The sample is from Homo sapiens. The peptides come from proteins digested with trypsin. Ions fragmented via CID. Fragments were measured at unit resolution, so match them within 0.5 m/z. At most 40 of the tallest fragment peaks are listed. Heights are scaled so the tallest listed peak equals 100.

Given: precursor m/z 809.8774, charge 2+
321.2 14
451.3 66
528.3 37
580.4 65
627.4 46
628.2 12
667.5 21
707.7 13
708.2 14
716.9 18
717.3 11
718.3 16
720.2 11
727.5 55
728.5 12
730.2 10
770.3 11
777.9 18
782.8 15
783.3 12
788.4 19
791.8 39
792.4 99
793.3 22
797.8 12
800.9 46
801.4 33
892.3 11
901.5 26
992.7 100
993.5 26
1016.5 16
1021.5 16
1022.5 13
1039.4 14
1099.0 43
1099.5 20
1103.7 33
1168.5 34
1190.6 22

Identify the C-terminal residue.
Lysine (K).

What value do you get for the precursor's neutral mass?
1617.740 Da [(m/z − 1.00728) × 2].

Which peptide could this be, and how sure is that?
1. DAQNSSDSSFEK[TMTpro], probability 99%

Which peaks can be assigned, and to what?
m/z 451.3: y1
m/z 580.4: y2
m/z 716.9: y10^2
m/z 718.3: b7
m/z 727.5: y3
m/z 728.5: y3 isotope
m/z 788.4: b8-NH3
m/z 800.9: prec-H2O^2
m/z 892.3: b9
m/z 901.5: y5
m/z 1016.5: y6
m/z 1039.4: b10
m/z 1103.7: y7
m/z 1168.5: b11
m/z 1190.6: y8

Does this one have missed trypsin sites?
No missed sites.

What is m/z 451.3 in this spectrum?
The peak at m/z 451.3 belongs to y1, i.e. the last residue (K), charge 1+.

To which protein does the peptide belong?
ATPase family AAA domain-containing protein 2 (ATAD2, Q6PL18), residues 80 to 91.